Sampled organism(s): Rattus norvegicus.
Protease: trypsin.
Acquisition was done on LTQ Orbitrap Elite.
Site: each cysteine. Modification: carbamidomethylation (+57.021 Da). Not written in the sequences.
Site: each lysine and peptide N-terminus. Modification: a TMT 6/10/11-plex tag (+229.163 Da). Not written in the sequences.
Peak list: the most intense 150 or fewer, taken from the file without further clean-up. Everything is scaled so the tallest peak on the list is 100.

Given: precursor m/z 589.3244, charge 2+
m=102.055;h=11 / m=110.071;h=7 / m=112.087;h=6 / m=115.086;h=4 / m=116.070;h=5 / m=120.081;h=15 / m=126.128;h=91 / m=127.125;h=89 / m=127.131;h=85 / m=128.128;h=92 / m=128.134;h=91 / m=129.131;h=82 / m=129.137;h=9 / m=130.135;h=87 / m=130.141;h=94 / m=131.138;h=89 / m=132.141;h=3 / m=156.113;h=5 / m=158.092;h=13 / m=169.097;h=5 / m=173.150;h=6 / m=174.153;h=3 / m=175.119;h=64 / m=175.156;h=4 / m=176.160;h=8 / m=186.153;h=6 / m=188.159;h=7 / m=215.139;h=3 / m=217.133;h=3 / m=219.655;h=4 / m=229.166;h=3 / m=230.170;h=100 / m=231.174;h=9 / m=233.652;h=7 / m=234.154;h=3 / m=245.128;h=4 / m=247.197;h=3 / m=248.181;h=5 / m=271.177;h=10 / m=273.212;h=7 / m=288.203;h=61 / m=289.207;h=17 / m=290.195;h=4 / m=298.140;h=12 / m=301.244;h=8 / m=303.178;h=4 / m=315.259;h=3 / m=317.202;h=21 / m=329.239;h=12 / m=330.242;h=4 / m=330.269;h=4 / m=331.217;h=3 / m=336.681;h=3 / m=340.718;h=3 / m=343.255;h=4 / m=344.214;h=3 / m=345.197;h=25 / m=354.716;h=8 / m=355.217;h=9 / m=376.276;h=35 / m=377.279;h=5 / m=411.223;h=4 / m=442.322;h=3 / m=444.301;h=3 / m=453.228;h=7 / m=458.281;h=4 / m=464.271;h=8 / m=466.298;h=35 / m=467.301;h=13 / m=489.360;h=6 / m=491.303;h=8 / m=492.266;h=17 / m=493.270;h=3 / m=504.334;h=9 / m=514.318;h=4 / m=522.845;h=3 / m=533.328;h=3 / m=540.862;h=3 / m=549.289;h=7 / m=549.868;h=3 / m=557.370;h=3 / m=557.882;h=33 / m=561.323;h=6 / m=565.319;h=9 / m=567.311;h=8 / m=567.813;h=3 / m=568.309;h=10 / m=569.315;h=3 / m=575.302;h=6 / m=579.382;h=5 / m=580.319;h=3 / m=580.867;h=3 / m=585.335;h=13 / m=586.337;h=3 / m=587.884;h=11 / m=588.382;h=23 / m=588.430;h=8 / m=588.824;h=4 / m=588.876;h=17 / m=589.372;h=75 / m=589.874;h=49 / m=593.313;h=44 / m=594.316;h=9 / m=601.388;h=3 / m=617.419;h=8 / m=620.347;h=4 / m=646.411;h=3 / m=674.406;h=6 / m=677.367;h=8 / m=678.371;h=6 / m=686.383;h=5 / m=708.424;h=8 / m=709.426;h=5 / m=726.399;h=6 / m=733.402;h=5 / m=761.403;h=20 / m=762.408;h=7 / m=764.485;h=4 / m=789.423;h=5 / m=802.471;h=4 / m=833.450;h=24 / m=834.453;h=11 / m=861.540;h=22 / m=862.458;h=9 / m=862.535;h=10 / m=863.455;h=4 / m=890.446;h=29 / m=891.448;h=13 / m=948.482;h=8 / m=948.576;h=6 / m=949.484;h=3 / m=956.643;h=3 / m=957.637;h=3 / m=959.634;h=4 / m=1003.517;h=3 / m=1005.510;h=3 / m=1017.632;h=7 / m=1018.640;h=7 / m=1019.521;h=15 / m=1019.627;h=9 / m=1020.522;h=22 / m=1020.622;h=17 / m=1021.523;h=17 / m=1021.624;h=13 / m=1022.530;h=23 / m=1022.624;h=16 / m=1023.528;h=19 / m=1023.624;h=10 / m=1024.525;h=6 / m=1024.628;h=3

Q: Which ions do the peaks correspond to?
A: 175.119 -> y1 +R, 288.203 -> y2 +L, 585.335 -> y5 +PAE, 686.383 -> y6 +T, 833.450 -> y7 +F, 345.197 -> b1 +D, 492.266 -> b2 +F, 593.313 -> b3 +T, 761.403 -> b5 +PA, 890.446 -> b6 +E, 158.092 -> y1-17, 271.177 -> y2-17, 568.309 -> y5-17, 575.302 -> b3-18, 317.202 -> a1, 464.271 -> a2, 565.319 -> a3, 580.319 -> prec-18(2+), 298.140 -> internal-PAE, 411.223 -> internal-PAEL, 102.055 -> Imm-E, 112.087 -> Imm-R-17, 120.081 -> Imm-F, 230.170 -> intact tag, 126.128 -> tag reporter, 127.125 -> tag reporter, 127.131 -> tag reporter, 128.128 -> tag reporter, 128.134 -> tag reporter, 129.131 -> tag reporter, 129.137 -> tag reporter, 130.135 -> tag reporter, 130.141 -> tag reporter, 131.138 -> tag reporter, 132.141 -> tag reporter+i, 231.174 -> intact tag+i, 289.207 -> y2+i, 493.270 -> b2+i, 569.315 -> y5-17+i, 586.337 -> y5+i, 594.316 -> b3+i, 762.408 -> b5+i, 834.453 -> y7+i, 891.448 -> b6+i

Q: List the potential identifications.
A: DFTPAELR, probability 99%

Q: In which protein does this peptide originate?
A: Membrane-associated progesterone receptor component 1 (Pgrmc1, P70580), residues 72 to 79; number of other genes with the same peptide: 1.

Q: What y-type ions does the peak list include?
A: y1, y2, y5, y6 and y7.